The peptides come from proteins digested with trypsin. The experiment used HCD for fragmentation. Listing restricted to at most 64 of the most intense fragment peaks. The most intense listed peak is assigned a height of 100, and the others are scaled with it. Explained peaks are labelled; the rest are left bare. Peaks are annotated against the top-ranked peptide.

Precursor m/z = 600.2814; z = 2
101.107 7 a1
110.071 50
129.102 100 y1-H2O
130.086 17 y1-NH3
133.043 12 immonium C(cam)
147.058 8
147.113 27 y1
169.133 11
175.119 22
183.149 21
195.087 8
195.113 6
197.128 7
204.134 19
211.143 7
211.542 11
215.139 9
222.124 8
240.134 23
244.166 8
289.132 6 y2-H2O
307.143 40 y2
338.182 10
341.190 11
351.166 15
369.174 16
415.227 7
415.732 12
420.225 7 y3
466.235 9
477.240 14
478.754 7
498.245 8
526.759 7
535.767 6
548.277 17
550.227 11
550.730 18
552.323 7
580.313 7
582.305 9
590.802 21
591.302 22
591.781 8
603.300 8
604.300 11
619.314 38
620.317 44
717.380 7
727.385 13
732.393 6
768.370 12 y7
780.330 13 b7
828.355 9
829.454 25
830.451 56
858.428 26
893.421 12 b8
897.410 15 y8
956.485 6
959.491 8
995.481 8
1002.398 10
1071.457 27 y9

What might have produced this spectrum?
KC[+71.0371]ESGGFIC[+57.0215]K, 90%

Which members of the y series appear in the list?
y1, y2, y3, y7, y8 and y9.

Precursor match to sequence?
The error is +0.7 ppm, given a calculated m/z of 600.2810.

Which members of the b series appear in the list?
b7 and b8.

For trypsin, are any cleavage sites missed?
1, namely after K1.